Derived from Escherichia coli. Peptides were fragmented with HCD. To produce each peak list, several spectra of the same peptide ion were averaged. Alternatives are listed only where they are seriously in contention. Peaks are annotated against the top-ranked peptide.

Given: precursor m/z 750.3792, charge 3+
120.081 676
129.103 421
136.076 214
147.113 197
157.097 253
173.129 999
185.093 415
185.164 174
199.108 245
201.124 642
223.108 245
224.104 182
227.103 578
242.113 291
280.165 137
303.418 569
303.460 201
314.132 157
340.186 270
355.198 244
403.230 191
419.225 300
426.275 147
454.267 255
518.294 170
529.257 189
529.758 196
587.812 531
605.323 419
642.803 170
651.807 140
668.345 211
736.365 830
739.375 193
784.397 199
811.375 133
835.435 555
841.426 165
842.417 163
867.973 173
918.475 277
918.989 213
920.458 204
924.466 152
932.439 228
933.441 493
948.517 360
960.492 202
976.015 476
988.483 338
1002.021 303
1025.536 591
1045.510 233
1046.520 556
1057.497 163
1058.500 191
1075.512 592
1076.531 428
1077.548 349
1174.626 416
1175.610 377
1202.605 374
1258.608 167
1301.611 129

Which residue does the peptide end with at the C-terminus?
K, lysine.

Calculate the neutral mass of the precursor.
Neutral mass = 3 × (m/z − 1.00728) = 2248.116 Da.

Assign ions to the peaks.
147.113 is y1 | 419.225 is y4 | 518.294 is y5 | 605.323 is y6 | 736.365 is y7 | 835.435 is y8 | 948.517 is y9 | 1077.548 is y10 | 1174.626 is y11 | 587.812 is y11++ | 784.397 is b7 | 841.426 is b8 | 988.483 is b9 | 1075.512 is b10 | 1301.611 is b12 | 129.103 is y1-H2O | 1057.497 is b10-H2O | 1058.500 is b10-NH3 | 529.257 is b10-H2O++ | 642.803 is b12-NH3++ | 960.492 is a9 | 314.132 is int. SPE | 340.186 is int. PEL | 120.081 is F immonium | 529.758 is b10-H2O++ isotope | 842.417 is b8 isotope | 1076.531 is b10 isotope

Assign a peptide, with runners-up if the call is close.
QEGREALGFSPELVMSVTGNK, confident